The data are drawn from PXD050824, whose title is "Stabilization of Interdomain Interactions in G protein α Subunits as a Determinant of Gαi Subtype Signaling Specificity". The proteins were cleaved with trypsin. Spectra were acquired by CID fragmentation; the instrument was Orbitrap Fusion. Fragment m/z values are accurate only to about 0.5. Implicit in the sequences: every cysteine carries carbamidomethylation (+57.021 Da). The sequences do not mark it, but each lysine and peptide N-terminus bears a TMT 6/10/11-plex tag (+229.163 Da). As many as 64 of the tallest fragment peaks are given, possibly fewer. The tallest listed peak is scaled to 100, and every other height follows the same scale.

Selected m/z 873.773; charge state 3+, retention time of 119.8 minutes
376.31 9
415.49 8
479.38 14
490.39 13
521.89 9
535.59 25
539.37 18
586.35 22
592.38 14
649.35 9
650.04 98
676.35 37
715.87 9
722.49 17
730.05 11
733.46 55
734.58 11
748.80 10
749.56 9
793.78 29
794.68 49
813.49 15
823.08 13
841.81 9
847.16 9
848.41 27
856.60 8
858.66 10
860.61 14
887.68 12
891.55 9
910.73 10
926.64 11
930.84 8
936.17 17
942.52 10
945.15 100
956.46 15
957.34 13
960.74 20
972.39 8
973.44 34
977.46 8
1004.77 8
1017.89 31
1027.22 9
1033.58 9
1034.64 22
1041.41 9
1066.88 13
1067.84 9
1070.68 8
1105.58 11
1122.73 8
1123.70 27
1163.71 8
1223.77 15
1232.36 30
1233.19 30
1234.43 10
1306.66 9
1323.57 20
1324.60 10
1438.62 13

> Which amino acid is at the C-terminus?
Residue: lysine (K).

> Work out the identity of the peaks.
376.31 is y1, 539.37 is y2, 676.35 is y3, 813.49 is y4, 942.52 is y5, 1105.58 is y6, 1017.89 is y14++, 586.35 is b3, 956.46 is b6, 722.49 is b10++, 972.39 is b14++

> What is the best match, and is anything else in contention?
QEVPSWLENMAYEHHYK [almost certain, 99%]

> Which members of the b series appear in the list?
b3, b6, b10 and b14.

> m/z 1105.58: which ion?
m/z 1105.58 is labelled y6, which refers to the last 6 residues (YEHHYK), charge 1+.

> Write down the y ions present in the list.
y1, y2, y3, y4, y5, y6 and y14.